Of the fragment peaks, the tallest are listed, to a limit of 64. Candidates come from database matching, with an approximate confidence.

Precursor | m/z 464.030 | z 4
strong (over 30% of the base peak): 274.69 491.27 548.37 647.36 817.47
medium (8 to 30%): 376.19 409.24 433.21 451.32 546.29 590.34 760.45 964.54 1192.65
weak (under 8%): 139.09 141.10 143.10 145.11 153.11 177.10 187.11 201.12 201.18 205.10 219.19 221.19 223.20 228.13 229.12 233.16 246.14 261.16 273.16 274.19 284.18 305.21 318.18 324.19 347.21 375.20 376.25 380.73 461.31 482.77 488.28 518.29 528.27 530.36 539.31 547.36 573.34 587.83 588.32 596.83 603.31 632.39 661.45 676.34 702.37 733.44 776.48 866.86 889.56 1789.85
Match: [+304.2054]-ADVGLGFLDIPK[+304.2054] [0.99]
Mods: an iTRAQ 8-plex tag on the N-terminus and an iTRAQ 8-plex tag on K12
Intensity explained: 82%
Bond coverage: 11 of 11
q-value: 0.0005
Protein: 1-deoxy-D-xylulose-5-phosphate reductoisomerase (PTTT1_LOCUS5427, A0A8J9S0B2)
Position in protein: 199-210
Taxon: Phaeodactylum tricornutum
Precursor neutral mass: 1852.091 Da
Stretches of unproven order: none
Peak labels:
* 451.32 = y1 +K[+304.2054]
* 548.37 = y2 +P
* 274.69 = y2 2+
* 661.45 = y3 +I
* 776.48 = y4 +D
* 889.56 = y5 +L
* 632.39 = y9 2+
* 376.25 = b1 +[+304.2054]-A
* 491.27 = b2 +D
* 590.34 = b3 +V
* 647.36 = b4 +G
* 760.45 = b5 +L
* 817.47 = b6 +G
* 964.54 = b7 +F
* 1192.65 = b9 +LD
* 530.36 = y2-H2O
* 177.10 = int(GF-CO)
* 201.12 = int(LD-CO)
* 205.10 = int(GF)
* 228.13 = int(GLG)
* 229.12 = int(LD)
* 318.18 = int(LGF)
* 375.20 = int(GLGF)
* 376.19 = int(FLD)
* 433.21 = int(GFLD)
* 305.21 = tag ion

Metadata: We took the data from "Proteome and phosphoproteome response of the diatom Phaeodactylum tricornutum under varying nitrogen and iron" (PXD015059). Material from Phaeodactylum tricornutum was analysed. The sample: material: cells. Cleaved with trypsin. Acquired on LTQ Orbitrap Velos.